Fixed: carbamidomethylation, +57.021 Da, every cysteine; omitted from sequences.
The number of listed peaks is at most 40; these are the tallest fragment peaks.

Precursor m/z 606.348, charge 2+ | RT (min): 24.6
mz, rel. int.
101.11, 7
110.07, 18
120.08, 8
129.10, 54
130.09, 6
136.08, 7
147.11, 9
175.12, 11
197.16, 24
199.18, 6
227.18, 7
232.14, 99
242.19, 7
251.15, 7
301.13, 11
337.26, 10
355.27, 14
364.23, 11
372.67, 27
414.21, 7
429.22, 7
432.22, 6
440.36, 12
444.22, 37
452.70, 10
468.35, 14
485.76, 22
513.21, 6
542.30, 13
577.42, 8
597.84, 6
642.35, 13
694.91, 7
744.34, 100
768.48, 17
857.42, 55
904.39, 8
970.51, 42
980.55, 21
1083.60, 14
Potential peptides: {"KLLLHYPDGR": 0.99}
Modifications: none | Elemental formula: C56H90N16O14 | Calculated monoisotopic mass: 1210.6822 Da | Intensity explained: 80% | Backbone bonds with an ion: 7 of 9 | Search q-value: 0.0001 | Precursor neutral mass: 1210.681 Da | Order not shown by the fragments: H5-Y6, P7-D8
Peak identities:
mz,ion
744.34,y6
232.14,y2
857.42,y7
970.51,y8
444.22,y4
372.67,y6^2
485.76,y8^2
980.55,b8
110.07,H immonium
768.48,b6
1083.60,y9
355.27,b3
468.35,b4
542.30,y9^2
440.36,a4
301.13,int. HY
364.23,int. LLH
175.12,y1
337.26,b3-H2O
429.22,y7^2
101.11,a1
227.18,int. LL
242.19,b2
251.15,int. LH
136.08,Y immonium
414.21,int. LHY
199.18,int. LL-CO
513.21,int. HYPD
597.84,precursor-NH3^2

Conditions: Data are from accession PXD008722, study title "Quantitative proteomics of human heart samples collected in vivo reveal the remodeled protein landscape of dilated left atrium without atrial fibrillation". Organism: Homo sapiens. Digestion: trypsin. MS/MS on Q Exactive, fragmentation by HCD.